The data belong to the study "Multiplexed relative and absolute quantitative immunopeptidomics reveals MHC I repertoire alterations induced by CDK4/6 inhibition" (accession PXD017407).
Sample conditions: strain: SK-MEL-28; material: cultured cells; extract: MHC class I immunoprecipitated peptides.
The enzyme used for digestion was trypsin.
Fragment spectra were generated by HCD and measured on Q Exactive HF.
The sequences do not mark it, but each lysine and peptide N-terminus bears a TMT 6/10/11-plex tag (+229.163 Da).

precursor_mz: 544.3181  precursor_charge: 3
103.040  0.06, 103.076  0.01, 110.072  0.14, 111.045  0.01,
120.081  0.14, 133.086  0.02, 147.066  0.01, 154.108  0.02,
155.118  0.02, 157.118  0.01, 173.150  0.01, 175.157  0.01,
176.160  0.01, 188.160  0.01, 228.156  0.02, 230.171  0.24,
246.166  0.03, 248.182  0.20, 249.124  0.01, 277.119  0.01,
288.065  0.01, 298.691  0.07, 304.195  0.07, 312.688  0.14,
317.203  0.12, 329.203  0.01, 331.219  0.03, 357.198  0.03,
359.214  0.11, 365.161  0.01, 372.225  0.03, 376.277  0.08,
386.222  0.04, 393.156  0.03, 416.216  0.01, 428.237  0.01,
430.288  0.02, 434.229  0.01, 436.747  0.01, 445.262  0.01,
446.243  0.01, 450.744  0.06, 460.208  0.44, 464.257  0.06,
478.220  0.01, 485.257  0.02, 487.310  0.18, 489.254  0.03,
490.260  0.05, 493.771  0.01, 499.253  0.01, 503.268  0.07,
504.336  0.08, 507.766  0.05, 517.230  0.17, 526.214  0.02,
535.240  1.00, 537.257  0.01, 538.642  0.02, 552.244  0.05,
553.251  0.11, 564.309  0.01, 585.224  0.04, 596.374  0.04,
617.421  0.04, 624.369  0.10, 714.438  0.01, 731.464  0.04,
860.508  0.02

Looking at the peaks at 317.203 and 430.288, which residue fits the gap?
Here the gap is 113.085, a match for leucine or isoleucine (L/I) with its residue mass of 113.084.

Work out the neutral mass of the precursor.
1629.932 Da = 3 × (m/z − 1.00728).

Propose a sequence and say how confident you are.
SLGHFENLQK (confidence 99%)

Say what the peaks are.
110.072 = H immonium; 120.081 = F immonium; 230.171 = whole tag; 312.688 = b4 2+; 317.203 = b1; 376.277 = y1; 386.222 = b5 2+; 430.288 = b2; 450.744 = b6 2+; 487.310 = b3; 499.253 = b7-NH3 2+; 504.336 = y2; 507.766 = b7 2+; 538.642 = prec-NH3 3+; 564.309 = b8 2+; 596.374 = a4; 617.421 = y3; 624.369 = b4; 714.438 = y4-NH3; 731.464 = y4; 860.508 = y5